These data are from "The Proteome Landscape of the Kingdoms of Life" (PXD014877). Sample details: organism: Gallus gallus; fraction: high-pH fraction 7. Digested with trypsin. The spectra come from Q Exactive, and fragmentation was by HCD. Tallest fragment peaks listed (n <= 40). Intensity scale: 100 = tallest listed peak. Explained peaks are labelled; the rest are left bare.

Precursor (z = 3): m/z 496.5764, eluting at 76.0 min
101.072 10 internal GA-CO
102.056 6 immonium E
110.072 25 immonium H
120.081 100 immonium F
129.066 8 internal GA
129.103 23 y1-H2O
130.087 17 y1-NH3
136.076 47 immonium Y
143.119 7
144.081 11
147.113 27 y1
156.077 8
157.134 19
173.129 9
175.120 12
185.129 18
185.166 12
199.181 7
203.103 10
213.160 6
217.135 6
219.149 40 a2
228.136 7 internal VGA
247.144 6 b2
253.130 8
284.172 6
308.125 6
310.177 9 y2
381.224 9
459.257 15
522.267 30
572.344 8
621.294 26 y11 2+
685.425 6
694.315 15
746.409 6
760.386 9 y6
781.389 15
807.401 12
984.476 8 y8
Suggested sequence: FVGAESHYSSLYK
Estimated probability: 90%
Modifications: none | Formula: C69H98N16O21 | Error: -1.3 ppm | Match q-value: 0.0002 | Source protein: WD repeat domain 4 (WDR4, A0A8V0Y3X8) | Position in protein: 360-372 | Protein's organism: Gallus gallus | Specificity: one end was not made by the enzyme | Residues whose order the peaks leave open: F1-V2, G3-E5, S6-H7, Y8-L11